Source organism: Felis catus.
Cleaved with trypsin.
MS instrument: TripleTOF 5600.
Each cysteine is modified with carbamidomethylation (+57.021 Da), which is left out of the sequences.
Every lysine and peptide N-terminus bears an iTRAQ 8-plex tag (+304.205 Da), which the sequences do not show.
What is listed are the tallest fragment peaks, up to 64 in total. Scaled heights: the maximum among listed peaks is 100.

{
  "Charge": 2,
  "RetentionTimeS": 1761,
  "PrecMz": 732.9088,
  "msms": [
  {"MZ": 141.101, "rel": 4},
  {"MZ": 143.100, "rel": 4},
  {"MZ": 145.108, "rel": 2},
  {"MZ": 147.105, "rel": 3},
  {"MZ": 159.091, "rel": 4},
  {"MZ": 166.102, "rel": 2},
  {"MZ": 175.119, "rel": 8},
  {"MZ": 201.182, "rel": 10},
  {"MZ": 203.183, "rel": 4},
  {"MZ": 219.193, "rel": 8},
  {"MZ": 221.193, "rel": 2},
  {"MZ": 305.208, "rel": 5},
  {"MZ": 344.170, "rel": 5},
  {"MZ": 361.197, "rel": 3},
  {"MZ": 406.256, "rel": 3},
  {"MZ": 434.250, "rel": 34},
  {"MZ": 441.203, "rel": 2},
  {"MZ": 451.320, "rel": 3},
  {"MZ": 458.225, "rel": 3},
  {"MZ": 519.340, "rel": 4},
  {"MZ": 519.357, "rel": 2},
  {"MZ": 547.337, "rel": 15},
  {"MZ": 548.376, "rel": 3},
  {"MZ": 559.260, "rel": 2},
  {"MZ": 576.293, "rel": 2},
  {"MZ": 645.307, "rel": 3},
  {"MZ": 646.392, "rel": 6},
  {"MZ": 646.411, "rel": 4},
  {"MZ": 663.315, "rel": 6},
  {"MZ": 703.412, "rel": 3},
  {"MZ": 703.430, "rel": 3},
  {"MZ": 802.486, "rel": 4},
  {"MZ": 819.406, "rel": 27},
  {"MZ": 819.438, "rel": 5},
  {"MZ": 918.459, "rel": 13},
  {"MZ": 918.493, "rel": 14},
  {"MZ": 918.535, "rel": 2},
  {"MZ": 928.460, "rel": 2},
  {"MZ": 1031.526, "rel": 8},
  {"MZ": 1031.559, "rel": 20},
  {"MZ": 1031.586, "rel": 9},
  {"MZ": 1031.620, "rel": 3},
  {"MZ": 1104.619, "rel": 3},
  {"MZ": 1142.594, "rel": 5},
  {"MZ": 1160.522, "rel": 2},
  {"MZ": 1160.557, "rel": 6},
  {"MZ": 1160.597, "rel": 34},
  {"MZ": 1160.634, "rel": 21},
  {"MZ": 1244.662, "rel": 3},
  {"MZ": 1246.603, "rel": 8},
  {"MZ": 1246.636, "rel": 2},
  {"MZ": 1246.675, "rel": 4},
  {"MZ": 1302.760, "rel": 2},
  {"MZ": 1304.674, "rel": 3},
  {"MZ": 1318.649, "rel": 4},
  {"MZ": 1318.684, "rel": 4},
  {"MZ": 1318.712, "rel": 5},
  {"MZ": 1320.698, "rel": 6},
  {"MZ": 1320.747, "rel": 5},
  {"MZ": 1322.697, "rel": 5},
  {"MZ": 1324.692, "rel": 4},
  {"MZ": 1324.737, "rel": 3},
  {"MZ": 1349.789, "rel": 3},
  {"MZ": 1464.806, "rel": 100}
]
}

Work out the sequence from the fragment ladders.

For precursor m/z 732.9088 and charge 2+: neutral mass 1463.803 Da.

y ladder as read from the C-terminus, with water plus a proton (19.018) as the base:
y1 175.119: +156.101 = R
y2 361.197: +186.078 = W
y4 576.293: +215.096 = a gap consistent with N + T, or Q + S
y5 663.315: +87.022 = S
y ion 819.406: +156.091 = a gap consistent with R, or G + V
y ion 918.493: +99.087 = V
y ion 1031.559: +113.066 = L/I
The last y ion falls 433.25 short of MH+, which corresponds to E with the terminal +304.21

b ladder as read from the N-terminus, with a proton (1.007) as the base:
b1 434.250: +433.243 = E with the terminal +304.21
b2 547.337: +113.087 = L/I
b3 646.411: +99.074 = V
b4 703.430: +57.019 = G
b5 802.486: +99.056 = V
b ion 1104.619: +302.133 = a gap, not read here
Last b ion to MH+ minus water: 342.18 = a gap consistent with R + W

Partial sequence: ELVGVS<215.096>WR. L is written for L/I.

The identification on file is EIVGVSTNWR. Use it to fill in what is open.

215.096 Da is TN, whose residues add up to 215.091.
Its calculated mass is 1463.804 Da, and the precursor gives 1463.803.

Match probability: 99%
Fragment annotation:
159.091  W immonium
175.119  y1
344.170  y2-NH3
361.197  y2
406.256  a1
434.250  b1
519.340  a2
547.337  b2
559.260  y4-NH3
576.293  y4
645.307  y5-H2O
646.411  b3
663.315  y5
703.430  b4
802.486  b5
819.406  y7
918.493  y8
1031.559  y9
1104.619  b8
1464.806  precursor